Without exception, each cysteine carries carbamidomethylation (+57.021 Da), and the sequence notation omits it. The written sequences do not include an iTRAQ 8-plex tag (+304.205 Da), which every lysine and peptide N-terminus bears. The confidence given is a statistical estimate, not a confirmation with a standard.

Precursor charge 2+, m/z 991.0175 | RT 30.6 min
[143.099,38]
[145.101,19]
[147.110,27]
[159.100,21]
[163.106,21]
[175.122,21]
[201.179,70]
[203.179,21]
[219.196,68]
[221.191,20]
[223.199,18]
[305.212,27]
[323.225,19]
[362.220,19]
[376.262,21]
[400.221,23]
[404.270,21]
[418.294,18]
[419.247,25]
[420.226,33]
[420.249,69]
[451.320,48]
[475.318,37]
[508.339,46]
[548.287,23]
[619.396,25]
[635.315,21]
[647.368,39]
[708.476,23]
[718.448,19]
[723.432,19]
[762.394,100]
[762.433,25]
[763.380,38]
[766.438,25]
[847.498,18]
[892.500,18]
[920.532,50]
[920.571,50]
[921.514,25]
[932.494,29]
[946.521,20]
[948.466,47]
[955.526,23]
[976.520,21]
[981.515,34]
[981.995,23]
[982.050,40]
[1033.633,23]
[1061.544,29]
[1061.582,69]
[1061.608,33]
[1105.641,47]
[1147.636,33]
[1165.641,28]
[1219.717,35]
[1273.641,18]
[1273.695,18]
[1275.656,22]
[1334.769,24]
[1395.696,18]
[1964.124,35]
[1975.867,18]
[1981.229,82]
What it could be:
1. DQVDWLPDSIGK: confident
Modifications: only the fixed ones
Precursor mass error: -28.9 ppm
Intensity explained: 25%
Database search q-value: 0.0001
Protein match: Disease resistance R13L4/SHOC-2-like LRR domain-containing protein (Ahy_Scaffold1g107237, A0A444WV47)
Location: 263-274
Taxon: Arachis hypogaea
Neutral mass: 1980.020 Da
Residues whose order the peaks leave open: D1-V3, P7-D8, S9-I10
Identified fragments: 451.320 y1 | 508.339 y2 | 920.532 y6 | 1033.633 y7 | 1219.717 y8 | 647.368 b3 | 762.394 b4 | 948.466 b5 | 1061.544 b6 | 1273.641 b8 | 982.050 precursor-H2O 2+ | 305.212 cleaved tag

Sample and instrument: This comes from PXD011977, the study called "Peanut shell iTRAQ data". The sample is from Arachis hypogaea. The sample: run type: fraction series; material: shell; extract: high-pH reversed-phase peptide fraction; itraq channels: mixed treatment conditions. Digest: trypsin. Data acquired on TripleTOF 5600.